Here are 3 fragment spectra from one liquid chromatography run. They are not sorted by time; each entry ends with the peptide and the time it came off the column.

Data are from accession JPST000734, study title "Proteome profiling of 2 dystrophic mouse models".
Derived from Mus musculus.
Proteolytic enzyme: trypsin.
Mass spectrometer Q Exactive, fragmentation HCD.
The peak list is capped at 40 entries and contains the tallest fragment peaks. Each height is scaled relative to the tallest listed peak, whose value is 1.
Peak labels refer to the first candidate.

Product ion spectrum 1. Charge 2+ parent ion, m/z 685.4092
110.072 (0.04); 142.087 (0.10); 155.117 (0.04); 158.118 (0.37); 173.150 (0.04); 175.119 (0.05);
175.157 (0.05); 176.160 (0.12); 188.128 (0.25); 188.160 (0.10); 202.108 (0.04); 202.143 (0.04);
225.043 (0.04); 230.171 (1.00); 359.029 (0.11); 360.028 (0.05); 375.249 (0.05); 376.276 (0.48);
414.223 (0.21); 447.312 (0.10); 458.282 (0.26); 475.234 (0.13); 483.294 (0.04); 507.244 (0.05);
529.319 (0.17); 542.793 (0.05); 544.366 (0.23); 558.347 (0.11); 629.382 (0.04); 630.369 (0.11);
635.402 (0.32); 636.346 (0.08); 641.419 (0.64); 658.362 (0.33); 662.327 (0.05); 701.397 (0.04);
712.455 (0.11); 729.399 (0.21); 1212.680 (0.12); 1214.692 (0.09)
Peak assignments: y1+ +K(+229.16) (376.276), y2+ +A (447.312), y3+ +P (544.366), y4+ +P (641.419), y5+ +A (712.455), b1+ +(+229.16)-K(+100.02) (458.282), b2+ +A (529.319), b3+ +E (658.362), b4+ +A (729.399), a3+ (630.369), cleaved tag (230.171)
Putative peptide: (+229.16)-K(+100.02)AEAPPAK(+229.16)
Match confidence: probable, 90%
RT: 25.0 min

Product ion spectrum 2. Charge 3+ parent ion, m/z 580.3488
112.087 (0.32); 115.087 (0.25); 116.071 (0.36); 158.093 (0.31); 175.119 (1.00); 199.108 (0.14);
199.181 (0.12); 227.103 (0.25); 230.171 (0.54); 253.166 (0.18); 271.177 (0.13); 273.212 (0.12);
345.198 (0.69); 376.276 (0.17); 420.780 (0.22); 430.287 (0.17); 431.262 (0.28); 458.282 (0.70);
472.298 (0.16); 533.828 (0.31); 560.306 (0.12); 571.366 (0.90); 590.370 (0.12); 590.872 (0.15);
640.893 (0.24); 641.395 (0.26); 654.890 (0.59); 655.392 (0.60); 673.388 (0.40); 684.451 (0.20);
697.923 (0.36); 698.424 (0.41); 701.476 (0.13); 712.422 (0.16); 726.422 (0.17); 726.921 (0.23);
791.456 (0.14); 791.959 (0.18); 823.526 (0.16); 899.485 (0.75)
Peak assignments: y1+ +R (175.119), y3+ +E(+14.02)L (431.262), y4+ +E (560.306), y5+ +L (673.388), y7+ +PE (899.485), y11++ (697.923), b1+ +(+229.16)-D (345.198), b2+ +I (458.282), b3+ +L (571.366), b4+ +L (684.451), b5++ +R (420.780), b7++ +PE (533.828), b8++ +L (590.370), b9++ +E (654.890), b10++ +E(+14.02) (726.422), y1-NH3+ (158.093), y2-NH3+ (271.177), b5-NH3+ (823.526), a2+ (430.287), int. PE-CO (199.108), int. PE (227.103), Imm-R-NH3 (112.087), cleaved tag (230.171), b8++ M+1 (590.872), b9++ M+1 (655.392), y11++ M+1 (698.424), b10++ M+1 (726.921)
Putative peptide: (+229.16)-DILLRPELEE(+14.02)LR
Match confidence: probable, 90%
RT: 51.2 min

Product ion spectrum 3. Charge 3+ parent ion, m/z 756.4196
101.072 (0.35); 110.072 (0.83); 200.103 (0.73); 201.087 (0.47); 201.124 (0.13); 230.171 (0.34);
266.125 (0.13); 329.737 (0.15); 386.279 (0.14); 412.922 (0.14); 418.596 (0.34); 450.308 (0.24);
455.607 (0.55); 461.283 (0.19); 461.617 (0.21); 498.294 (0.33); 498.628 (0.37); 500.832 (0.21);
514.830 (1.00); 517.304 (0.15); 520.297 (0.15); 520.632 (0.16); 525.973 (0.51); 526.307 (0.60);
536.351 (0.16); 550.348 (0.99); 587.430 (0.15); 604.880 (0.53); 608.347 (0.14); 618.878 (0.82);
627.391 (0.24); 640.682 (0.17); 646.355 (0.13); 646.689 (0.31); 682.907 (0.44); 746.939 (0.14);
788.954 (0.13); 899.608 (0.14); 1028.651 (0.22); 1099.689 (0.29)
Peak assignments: b1+ +(+229.16)-K(+229.16) (587.430), b2++ +A (329.737), b3++ +L (386.279), b4+ +Q (899.608), b4++ (450.308), b5+ +E (1028.651), b5++ (514.830), b6+ +A (1099.689), b6++ (550.348), b7++ +H (618.878), b8++ +Q (682.907), b9++ +Q (746.939), y2-H2O+ (200.103), y2-NH3+ (201.087), b10-NH3++ (788.954), int. HQ (266.125), Imm-Q (101.072), Imm-H (110.072), cleaved tag (230.171)
Putative peptide: (+229.16)-K(+229.16)ALQEAHQQTLDDLQA
Match confidence: secure, 99%
RT: 35.3 min